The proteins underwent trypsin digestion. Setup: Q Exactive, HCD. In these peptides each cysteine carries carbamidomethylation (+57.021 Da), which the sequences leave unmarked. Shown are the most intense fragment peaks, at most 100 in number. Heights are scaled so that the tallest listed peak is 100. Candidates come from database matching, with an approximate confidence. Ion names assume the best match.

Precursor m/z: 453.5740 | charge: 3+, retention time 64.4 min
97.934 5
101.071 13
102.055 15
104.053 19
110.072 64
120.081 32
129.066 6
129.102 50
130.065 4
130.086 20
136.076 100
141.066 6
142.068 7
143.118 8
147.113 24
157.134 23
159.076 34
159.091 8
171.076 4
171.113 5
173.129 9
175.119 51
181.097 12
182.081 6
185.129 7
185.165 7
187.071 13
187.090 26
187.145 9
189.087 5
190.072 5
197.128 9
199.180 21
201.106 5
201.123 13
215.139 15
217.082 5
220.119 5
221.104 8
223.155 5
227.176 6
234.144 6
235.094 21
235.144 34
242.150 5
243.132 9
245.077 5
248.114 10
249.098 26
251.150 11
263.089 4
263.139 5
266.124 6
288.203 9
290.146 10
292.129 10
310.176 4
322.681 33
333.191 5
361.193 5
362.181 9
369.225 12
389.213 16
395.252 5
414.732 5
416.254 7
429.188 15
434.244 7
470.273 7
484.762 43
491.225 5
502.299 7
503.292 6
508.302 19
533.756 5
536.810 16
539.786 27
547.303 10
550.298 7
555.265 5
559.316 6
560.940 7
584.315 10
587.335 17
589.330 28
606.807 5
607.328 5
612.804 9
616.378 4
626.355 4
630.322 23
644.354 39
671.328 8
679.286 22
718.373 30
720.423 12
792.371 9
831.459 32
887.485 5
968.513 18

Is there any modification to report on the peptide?
No, none to report.

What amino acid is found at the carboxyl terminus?
R (arginine).

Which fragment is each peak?
mz,ion
136.076,immonium Y
110.072,immonium H
175.119,y1
484.762,y8^2
235.144,a2
831.459,y7
718.373,y6
589.330,y5
539.786,y9-H2O^2
630.322,y10^2
968.513,y8
389.213,y3
429.188,YQH internal
102.055,immonium E
101.071,immonium Q
290.146,y2
502.299,y4
263.139,b2

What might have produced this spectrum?
VYQHLESLVDR - firm, 99%